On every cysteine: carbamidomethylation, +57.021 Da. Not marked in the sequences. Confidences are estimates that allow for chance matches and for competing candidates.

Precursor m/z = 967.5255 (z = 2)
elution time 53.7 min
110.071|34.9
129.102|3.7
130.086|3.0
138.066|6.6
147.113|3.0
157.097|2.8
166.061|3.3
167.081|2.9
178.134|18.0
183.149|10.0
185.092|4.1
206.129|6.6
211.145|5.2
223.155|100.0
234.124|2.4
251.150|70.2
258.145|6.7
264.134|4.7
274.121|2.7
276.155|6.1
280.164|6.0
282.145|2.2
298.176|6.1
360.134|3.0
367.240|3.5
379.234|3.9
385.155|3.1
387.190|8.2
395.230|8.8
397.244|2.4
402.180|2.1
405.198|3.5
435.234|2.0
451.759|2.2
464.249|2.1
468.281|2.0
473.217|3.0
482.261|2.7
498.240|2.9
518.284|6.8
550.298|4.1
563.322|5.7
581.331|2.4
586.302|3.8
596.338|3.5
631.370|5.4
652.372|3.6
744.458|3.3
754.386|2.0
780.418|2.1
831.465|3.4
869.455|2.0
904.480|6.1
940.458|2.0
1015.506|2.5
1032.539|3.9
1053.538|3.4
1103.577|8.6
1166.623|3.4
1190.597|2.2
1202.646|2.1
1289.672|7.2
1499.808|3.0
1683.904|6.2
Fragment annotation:
- y1, 147.113
- y2, 276.155
- y3, 405.198
- y4, 518.284
- y5, 631.370
- y7, 904.480
- y8, 1032.539
- y9, 1103.577
- y10, 1202.646
- y11, 1289.672
- y13, 1499.808
- y15, 1683.904
- b2, 251.150
- b4, 435.234
- b8, 831.465
- b9++, 451.759
- b11, 1190.597
- y1-H2O, 129.102
- y1-NH3, 130.086
- y2-H2O, 258.145
- y3-H2O, 387.190
- y8-NH3, 1015.506
- a2, 223.155
- int PS-CO, 157.097
- int PS-H2O, 167.081
- int LP-CO, 183.149
- int PS, 185.092
- int LP, 211.145
- int PSP-H2O, 264.134
- int CL, 274.121
- int LPS-H2O, 280.164
- int PSP, 282.145
- int LPS, 298.176
- int AQC, 360.134
- int LPSP, 395.230
- int PISV, 397.244
- int QCL, 402.180
- int PISVA, 468.281
- int AQCL, 473.217
- int PSPIS, 482.261
- int PSPISV, 581.331
- int PISVAQ, 596.338
- imm. H, 110.071
Suggested sequence: HLPSPISVAQCLLLEEK, probability 0.99
Calculated monoisotopic mass: 1933.0343 Da; Precursor mass error: +1.1 ppm; Bond coverage: 13 of 16; Precursor neutral mass: 1933.036 Da; Order not shown by the fragments: H1-L2, P3-S4, P5-I6

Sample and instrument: The sample: run type: standard. Fragmentation: HCD. Sample: chemically synthesised peptides.